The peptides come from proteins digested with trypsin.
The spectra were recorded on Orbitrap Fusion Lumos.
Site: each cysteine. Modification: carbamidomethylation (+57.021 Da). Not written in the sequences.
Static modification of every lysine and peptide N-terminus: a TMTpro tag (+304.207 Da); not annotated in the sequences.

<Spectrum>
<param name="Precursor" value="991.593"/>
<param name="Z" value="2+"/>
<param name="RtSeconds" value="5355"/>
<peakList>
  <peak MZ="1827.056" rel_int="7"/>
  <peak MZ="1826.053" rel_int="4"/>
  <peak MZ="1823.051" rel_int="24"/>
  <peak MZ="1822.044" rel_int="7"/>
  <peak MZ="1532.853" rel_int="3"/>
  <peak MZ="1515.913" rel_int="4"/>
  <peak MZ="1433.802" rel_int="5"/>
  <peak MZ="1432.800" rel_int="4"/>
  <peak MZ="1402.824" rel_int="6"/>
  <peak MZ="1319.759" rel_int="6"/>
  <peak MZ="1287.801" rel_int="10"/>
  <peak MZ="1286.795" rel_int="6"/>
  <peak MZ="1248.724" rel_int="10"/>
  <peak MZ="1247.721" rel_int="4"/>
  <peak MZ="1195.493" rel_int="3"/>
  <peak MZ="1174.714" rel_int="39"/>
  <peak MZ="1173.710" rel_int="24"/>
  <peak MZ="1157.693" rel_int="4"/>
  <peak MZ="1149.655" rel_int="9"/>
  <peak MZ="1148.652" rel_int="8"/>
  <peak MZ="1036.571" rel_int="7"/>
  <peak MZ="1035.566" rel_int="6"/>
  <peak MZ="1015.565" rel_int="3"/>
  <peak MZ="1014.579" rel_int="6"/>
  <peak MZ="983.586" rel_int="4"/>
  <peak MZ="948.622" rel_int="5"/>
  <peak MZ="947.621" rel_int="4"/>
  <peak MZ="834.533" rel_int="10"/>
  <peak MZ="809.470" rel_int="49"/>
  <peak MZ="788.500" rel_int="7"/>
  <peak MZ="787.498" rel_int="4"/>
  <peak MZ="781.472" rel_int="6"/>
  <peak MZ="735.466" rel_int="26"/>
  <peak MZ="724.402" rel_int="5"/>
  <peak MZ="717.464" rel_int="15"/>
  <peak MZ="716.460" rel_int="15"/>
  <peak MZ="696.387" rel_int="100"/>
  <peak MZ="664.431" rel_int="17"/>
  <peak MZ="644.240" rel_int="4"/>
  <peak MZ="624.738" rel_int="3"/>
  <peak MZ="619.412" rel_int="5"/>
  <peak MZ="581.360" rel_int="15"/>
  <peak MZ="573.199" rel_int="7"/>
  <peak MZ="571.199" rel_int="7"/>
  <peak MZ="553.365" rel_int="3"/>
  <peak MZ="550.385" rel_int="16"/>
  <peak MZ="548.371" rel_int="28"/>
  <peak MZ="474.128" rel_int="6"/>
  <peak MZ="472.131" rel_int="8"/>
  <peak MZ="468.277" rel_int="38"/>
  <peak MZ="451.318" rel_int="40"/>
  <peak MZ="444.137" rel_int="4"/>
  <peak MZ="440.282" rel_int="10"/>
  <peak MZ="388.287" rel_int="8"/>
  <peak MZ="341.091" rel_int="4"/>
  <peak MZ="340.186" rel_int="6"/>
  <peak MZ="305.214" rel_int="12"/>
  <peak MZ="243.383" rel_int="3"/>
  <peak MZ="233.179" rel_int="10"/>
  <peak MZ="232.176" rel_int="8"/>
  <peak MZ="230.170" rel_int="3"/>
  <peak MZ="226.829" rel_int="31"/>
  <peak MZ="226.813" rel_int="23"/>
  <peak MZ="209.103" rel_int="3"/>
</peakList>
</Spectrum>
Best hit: YIDIPELVANVK
Assignment confidence: 99%
Modified residues: only the fixed ones; Chemical formula: C80[13C]14H154N16[15N]4O25; Intensity explained: 54%; Backbone bonds with an ion: 10 of 11; Order not shown by the fragments: P5-E6
Peak annotations:
* 696.387 = b3
* 809.470 = b4
* 451.318 = y1
* 468.277 = b1
* 735.466 = y4
* 1173.710 = y8
* 664.431 = y3
* 550.385 = y2
* 581.360 = b2
* 305.214 = cleaved tag
* 440.282 = a1
* 834.533 = y5
* 1149.655 = b7 iso1
* 1148.652 = b7
* 1036.571 = b6 iso1
* 340.186 = int(IPE)
* 781.472 = a4
* 1035.566 = b6
* 1286.795 = y9
* 1433.802 = b10 iso1
* 1432.800 = b10
* 1247.721 = b8
* 947.621 = y6
* 553.365 = a2